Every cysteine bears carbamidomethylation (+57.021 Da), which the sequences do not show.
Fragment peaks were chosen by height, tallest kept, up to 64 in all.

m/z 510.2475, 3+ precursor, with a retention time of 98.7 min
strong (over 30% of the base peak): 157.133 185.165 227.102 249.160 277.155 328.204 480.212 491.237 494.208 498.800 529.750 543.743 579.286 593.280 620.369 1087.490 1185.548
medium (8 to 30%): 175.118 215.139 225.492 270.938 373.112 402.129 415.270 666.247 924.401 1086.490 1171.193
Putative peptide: unknown
Measured neutral mass: 1527.721 Da

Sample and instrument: Sample source (organism): Aquifex aeolicus. Conditions of this sample: strain: VF5; material: cells; medium: SME mineral medium with H2/CO2 and thiosulfate; time: late exponential phase; extract: soluble fraction. The proteins were cleaved with trypsin. Measured on Q Exactive (HCD).